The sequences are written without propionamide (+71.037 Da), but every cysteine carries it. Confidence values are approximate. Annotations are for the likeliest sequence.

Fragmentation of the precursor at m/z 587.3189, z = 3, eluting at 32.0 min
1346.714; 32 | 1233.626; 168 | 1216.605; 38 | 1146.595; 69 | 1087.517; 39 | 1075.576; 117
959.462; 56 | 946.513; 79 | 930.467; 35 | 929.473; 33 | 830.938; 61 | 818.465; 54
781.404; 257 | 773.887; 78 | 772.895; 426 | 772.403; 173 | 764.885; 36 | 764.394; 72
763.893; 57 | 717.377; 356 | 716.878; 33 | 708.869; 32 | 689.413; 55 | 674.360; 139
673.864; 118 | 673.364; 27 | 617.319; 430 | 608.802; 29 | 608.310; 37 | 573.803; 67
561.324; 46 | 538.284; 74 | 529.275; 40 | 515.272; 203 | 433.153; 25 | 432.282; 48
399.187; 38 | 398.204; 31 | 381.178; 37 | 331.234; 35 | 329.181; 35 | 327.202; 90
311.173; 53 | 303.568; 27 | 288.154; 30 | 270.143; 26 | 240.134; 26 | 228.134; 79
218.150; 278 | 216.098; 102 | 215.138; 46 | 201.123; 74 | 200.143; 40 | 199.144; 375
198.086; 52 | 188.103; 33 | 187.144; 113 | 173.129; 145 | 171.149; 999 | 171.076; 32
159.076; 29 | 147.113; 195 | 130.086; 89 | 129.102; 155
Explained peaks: 129.102 y1-18, 130.086 y1-17, 147.113 y1, 159.076 internal-SA, 171.149 a2, 187.144 internal-TI-28, 188.103 internal-QS-28, 198.086 internal-QS-18, 199.144 b2, 201.123 y2-17, 215.138 internal-TI, 216.098 internal-QS, 218.150 y2, 228.134 internal-VQ, 270.143 internal-SIS-18, 288.154 internal-SIS, 311.173 internal-QSI-18, 327.202 b3, 329.181 internal-QSI, 331.234 y3, 432.282 y4, 529.275 y9-18(2+), 538.284 y9(2+), 561.324 y5, 573.803 y10(2+), 608.310 y11-18(2+), 608.802 y11-17(2+), 617.319 y11(2+), 673.864 y12(2+), 674.360 y12(2+) 13C, 689.413 y6, 708.869 y13-17(2+), 717.377 y13(2+), 772.403 y14-18(2+), 772.895 y14-17(2+), 781.404 y14(2+), 818.465 y7, 830.938 y15(2+), 946.513 y8, 1146.595 y10, 1216.605 y11-17, 1233.626 y11, 1346.714 y12
Best hit: VVQSISAQ[Deamidated]QEKETIAK
ID confidence: strong, 95%
Lower-ranked matches: VVQSISAQQ[Deamidated]EKETIAK [very weak, 5%]
Positional isomers that this scan does not fully resolve.
Molecular formula: C75H130N20O28
Monoisotopic mass: 1758.9363 Da
Mass error: -0.8 ppm
Backbone bonds with an ion: 15 of 15
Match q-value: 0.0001
Organism: Bos taurus
Neutral mass: 1758.935 Da
Residues the ladder does not order: none

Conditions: This sample is of Bos taurus origin. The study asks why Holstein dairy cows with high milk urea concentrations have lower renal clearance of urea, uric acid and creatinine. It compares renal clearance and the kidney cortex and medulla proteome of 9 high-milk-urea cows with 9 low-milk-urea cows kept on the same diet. Experimental condition: strain: German Holstein; material: kidney cortex and medulla; medium: total mixed ration, 15% crude protein. Digested with trypsin. Measured on Q Exactive HF.